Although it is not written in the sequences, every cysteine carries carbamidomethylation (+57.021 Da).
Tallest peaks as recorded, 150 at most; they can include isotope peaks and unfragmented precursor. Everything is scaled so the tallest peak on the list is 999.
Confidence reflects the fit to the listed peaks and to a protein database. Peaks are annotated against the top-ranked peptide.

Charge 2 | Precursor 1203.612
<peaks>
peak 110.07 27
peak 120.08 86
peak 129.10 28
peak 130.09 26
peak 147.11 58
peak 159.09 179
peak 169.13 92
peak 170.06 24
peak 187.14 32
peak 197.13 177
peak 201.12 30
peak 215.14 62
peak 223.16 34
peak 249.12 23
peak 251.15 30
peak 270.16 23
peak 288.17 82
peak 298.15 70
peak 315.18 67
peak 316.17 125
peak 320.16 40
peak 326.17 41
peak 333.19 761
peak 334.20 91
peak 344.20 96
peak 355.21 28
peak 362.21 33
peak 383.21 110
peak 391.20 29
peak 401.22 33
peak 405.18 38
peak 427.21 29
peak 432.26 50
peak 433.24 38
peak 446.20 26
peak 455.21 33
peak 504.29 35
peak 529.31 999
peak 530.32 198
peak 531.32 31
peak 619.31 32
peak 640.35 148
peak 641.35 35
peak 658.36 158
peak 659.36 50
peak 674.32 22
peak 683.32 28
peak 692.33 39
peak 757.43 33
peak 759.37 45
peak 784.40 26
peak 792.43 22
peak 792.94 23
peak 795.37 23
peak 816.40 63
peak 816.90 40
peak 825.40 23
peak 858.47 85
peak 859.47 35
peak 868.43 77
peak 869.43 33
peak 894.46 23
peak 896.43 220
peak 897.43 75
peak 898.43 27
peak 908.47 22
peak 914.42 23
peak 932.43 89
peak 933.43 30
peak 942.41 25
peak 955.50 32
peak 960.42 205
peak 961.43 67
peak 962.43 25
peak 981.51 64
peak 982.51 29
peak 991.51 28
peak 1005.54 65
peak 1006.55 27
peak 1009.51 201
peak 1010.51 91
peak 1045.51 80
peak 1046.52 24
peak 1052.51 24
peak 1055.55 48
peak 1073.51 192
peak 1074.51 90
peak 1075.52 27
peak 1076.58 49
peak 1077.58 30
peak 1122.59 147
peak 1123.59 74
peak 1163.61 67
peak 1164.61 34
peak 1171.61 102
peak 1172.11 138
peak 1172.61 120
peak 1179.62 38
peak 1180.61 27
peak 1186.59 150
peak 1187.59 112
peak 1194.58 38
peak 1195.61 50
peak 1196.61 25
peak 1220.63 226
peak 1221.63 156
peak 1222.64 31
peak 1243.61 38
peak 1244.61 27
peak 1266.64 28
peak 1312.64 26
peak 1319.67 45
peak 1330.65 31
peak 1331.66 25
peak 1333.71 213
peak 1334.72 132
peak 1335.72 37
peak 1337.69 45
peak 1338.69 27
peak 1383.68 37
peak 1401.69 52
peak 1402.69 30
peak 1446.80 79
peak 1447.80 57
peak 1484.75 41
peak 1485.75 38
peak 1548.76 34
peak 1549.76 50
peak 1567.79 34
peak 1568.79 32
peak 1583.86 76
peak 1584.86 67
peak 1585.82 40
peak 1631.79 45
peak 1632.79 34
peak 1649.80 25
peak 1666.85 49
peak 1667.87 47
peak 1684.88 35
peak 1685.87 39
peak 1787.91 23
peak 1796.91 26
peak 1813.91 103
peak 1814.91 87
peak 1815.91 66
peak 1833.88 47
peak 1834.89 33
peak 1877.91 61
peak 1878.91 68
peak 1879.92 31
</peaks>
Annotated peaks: y(1) +K (147.11); y(2) +W (333.19); y(3) +V (432.26); y(4) +P (529.31); y(5) +E (658.36); y(6) +V (757.43); y(7) +T (858.47); y(8) +F (1005.54); y(9) +A (1076.58); y(10) +S (1163.61); y(11) +G (1220.63); y(12) +I (1333.71); y(13) +I (1446.80); y(14) +H (1583.86); y(14)²⁺ (792.43); y(16) +GM(ox) (1787.91); y(16)²⁺ (894.46); b(2) +IT (215.14); b(3) +F (362.21); b(4) +A (433.24); b(5) +A (504.29); b(6) +D (619.31); b(9) +GM(ox)H (960.42); b(10) +I (1073.51); b(11) +I (1186.59); b(12) +G (1243.61); b(13) +S (1330.65); b(14) +A (1401.69); b(15) +F (1548.76); b(16) +T (1649.80); b(16)²⁺ (825.40); b(18) +VE (1877.91); y(1)-H2O (129.10); y(1)-NH3 (130.09); y(2)-H2O (315.18); y(2)-NH3 (316.17); y(5)-H2O (640.35); b(2)-H2O (197.13); b(3)-H2O (344.20); b(8)-CH4SO (759.37); b(9)-CH4SO (896.43); b(9)-H2O (942.41); b(10)-CH4SO (1009.51); b(11)-CH4SO (1122.59); b(12)-CH4SO (1179.62); b(13)-CH4SO (1266.64); b(13)-H2O (1312.64); b(14)-CH4SO (1337.69); b(14)-H2O (1383.68); b(14)-H2O²⁺ (692.33); b(15)-CH4SO (1484.75); b(16)-H2O (1631.79); b(16)-H2O²⁺ (816.40); b(18)-CH4SO (1813.91); a(2) (187.14); a(9) (932.43); a(10) (1045.51); precursor-CH4SO²⁺ (1171.61); TV internal (201.12); HI-CO internal (223.16); TF internal (249.12); HI internal (251.15); TFA internal (320.16); VEP internal (326.17); PVW internal (383.21); FAAD internal (405.18); GM(ox)HI internal (455.21); H immonium (110.07); F immonium (120.08); W immonium (159.09); y(2) M+1 (334.20); y(4) M+1 (530.32); y(4) M+2 (531.32); y(5)-H2O M+1 (641.35); y(5) M+1 (659.36); y(14)²⁺ M+1 (792.94); b(16)-H2O²⁺ M+1 (816.90); y(7) M+1 (859.47); b(9)-CH4SO M+1 (897.43); b(9)-CH4SO M+2 (898.43); a(9) M+1 (933.43); b(9) M+1 (961.43); b(9) M+2 (962.43); y(8) M+1 (1006.55); b(10)-CH4SO M+1 (1010.51); a(10) M+1 (1046.52); b(10) M+1 (1074.51); b(10) M+2 (1075.52); y(9) M+1 (1077.58); b(11)-CH4SO M+1 (1123.59); y(10) M+1 (1164.61); precursor-CH4SO²⁺ M+1 (1172.11); precursor-CH4SO²⁺ M+2 (1172.61); b(12)-CH4SO M+1 (1180.61); b(11) M+1 (1187.59); y(11) M+1 (1221.63); y(11) M+2 (1222.64); b(12) M+1 (1244.61); b(13) M+1 (1331.66); y(12) M+1 (1334.72); y(12) M+2 (1335.72); b(14)-CH4SO M+1 (1338.69); b(14) M+1 (1402.69); y(13) M+1 (1447.80); b(15)-CH4SO M+1 (1485.75); b(15) M+1 (1549.76); y(14) M+1 (1584.86); b(16)-H2O M+1 (1632.79); b(18)-CH4SO M+1 (1814.91); b(18)-CH4SO M+2 (1815.91); b(18) M+1 (1878.91); b(18) M+2 (1879.92)
Proposed peptide: ITFAADGM(ox)HIIGSAFTVEPVWK [99%]
Modifications: oxidation on M8
Explained intensity: 86%
Bond coverage: 19 of 21
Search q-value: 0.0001
Neutral mass: 2405.209 Da

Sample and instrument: Taxonomy: Prevotella intermedia ATCC 25611 = DSM 20706. The sample: strain: ATCC 25611. For digestion, trypsin was used. Mass spectrometer used: Orbitrap Fusion Lumos.